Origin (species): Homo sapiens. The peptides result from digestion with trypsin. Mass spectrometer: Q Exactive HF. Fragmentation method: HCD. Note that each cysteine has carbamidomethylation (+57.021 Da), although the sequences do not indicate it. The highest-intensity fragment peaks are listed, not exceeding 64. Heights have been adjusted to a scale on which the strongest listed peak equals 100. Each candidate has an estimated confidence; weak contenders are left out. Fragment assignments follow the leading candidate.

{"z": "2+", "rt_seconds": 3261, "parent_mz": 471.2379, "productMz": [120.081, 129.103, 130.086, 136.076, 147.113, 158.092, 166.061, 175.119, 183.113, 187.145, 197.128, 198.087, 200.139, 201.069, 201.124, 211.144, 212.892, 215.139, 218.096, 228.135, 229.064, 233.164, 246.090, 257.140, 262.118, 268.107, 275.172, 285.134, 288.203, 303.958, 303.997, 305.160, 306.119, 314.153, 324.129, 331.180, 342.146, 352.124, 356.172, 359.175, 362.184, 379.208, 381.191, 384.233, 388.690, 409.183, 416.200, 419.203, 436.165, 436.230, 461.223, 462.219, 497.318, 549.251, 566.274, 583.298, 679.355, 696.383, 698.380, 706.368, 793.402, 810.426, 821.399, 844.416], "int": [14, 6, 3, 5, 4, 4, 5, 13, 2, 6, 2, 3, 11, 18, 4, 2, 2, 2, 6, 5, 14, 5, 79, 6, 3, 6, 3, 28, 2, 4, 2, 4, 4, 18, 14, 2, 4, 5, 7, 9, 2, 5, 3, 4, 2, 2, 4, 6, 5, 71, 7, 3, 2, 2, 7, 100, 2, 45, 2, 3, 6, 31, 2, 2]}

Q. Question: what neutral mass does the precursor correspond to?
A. 940.461 Da, found by subtracting 1.00728 from the m/z and multiplying the difference by 2.

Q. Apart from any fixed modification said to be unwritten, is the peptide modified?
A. Modifications to report: none.

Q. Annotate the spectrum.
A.
175.119 y1
379.208 y3
436.230 y4
583.298 y5
696.383 y6
810.426 y7
246.090 b2
359.175 b3
158.092 y1-NH3
305.160 y2-NH3
362.184 y3-NH3
419.203 y4-NH3
566.274 y5-NH3
679.355 y6-NH3
793.402 y7-NH3
229.064 b2-NH3
342.146 b3-NH3
218.096 a2
331.180 a3
200.139 internal-NI-CO
228.135 internal-NI
262.118 internal-FGG
120.081 imm. F

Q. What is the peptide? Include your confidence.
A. MNIFGGFR (prob. 0.99)

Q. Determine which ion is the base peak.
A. The signal at m/z 583.298 is annotated y5: the last 5 residues (FGGFR), charge 1+.

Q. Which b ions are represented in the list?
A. b2 and b3.

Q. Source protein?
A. Mitochondrial adenyl nucleotide antiporter SLC25A24 (SLC25A24, Q6NUK1), residues 232 to 239.

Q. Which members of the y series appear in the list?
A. y1, y3, y4, y5, y6 and y7.